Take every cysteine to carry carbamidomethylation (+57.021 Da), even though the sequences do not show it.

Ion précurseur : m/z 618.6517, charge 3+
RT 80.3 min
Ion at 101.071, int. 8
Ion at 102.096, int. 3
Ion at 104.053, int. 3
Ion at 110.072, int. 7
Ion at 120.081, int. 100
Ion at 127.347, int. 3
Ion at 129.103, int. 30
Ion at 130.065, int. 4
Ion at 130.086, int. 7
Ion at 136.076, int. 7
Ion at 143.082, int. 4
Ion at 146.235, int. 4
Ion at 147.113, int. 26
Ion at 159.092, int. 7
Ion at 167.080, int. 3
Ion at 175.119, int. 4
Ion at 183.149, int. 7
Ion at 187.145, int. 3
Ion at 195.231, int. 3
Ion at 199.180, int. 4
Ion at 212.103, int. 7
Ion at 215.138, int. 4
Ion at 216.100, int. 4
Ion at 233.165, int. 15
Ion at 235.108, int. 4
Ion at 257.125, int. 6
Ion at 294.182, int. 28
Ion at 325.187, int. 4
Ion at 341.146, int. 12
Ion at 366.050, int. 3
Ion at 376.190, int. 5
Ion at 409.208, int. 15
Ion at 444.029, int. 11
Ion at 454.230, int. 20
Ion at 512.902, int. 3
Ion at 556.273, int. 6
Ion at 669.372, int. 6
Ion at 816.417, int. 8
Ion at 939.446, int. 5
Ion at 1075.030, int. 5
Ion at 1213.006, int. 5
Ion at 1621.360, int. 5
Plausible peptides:
#1 LPNEIEQDVFLFDFK, 99%
Error: +4.6 ppm
Bond coverage: 9 of 14
Protein: DNA-directed RNA polymerase subunit alpha (rpoA, A0AA87THD9)
Order not fixed by the main ion series: L1-N3, I5-D8
Fragment annotation: imm(Q) at 101.071, imm(F) at 120.081, y1-H2O at 129.103, y1-NH3 at 130.086, y1 at 147.113, a2 at 183.149, int(PN) at 212.103, y2 at 294.182, b3 at 325.187, int(PNE) at 341.146, int(LFD) at 376.190, y3 at 409.208, b4 at 454.230, y4 at 556.273, y5 at 669.372, y6 at 816.417, b8 at 939.446

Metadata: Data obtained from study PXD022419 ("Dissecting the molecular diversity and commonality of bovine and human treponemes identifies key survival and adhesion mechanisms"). Conditions of this sample: material: cell pellet. The digestion used trypsin. Spectra from Q Exactive.